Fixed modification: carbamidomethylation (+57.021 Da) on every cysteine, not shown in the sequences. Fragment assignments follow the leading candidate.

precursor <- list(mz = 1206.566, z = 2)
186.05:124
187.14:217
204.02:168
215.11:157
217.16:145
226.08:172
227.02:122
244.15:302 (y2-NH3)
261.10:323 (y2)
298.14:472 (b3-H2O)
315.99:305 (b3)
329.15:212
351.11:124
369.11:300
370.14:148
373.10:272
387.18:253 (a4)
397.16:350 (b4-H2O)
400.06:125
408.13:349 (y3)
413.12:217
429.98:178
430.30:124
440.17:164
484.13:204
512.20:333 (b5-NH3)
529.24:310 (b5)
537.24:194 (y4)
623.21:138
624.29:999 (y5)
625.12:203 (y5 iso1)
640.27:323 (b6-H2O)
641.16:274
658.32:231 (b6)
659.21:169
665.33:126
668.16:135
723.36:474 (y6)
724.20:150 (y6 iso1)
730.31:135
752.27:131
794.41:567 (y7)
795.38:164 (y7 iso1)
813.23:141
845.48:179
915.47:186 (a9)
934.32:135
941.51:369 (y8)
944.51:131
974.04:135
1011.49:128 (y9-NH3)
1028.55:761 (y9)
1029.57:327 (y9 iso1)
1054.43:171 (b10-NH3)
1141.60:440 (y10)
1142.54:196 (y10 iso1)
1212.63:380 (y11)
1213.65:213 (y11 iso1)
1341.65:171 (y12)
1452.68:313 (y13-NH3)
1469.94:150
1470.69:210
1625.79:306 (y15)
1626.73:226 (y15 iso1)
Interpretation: EADVNEEGVQEALSFAVSEFNK - 99%
Chemical formula: C104H158N26O40 | Explained intensity: 66% | Bond coverage: 15 of 21 | Specificity: one end was not made by the enzyme | Order not shown by the fragments: E1-D3, V4-N5, G8-Q10, N21-K22

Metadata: Proteolysis was carried out with trypsin. Fragmentation type: HCD. Fragment m/z values are accurate only to about 0.5.